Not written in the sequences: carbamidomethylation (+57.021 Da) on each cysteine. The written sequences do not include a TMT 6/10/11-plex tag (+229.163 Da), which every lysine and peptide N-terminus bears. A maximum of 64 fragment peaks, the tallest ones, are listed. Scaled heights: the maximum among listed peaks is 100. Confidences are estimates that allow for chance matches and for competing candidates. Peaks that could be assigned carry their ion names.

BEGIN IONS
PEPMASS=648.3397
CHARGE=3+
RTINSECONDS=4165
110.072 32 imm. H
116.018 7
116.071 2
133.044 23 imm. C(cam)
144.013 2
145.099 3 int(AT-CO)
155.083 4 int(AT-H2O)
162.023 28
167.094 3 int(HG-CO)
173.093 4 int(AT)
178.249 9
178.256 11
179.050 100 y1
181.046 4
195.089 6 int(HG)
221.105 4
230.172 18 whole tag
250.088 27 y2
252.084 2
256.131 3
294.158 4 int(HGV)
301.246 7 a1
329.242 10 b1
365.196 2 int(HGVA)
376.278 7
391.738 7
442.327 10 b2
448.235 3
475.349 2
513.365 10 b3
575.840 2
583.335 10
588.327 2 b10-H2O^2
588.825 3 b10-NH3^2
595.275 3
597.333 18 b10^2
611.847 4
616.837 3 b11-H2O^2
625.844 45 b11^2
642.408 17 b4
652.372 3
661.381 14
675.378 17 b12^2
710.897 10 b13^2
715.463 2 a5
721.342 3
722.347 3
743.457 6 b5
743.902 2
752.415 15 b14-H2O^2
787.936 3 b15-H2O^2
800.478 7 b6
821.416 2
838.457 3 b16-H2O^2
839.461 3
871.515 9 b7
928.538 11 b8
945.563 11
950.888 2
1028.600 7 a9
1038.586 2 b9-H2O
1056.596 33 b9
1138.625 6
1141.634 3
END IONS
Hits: {"VIAETGAGQHGVATATAC": "confident"}
Elemental formula: C78[13C]4H136N23[15N]O28S
Monoisotopic mass: 1941.9781 Da
Mass error: +9.8 ppm
Matched intensity: 74%
Bond coverage: 15 of 17
Organism: Desulfitobacterium hafniense
Cleavage: one end was not made by the enzyme
Residues the ladder does not order: T14-T16

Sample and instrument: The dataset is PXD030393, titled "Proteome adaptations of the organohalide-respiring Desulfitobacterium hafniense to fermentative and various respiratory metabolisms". Taxon: Desulfitobacterium hafniense DCB-2. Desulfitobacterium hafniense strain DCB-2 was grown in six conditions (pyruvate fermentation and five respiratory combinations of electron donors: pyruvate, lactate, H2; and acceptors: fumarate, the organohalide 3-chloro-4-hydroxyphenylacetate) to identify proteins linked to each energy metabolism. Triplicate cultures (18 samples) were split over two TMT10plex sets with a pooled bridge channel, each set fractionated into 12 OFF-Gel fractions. Recorded for this sample: strain: DCB-2; material: cells; extract: OFF-Gel peptide fraction; fraction: 04. The proteins underwent trypsin digestion. The instrument in this experiment was Orbitrap Fusion Lumos; ions were fragmented by HCD.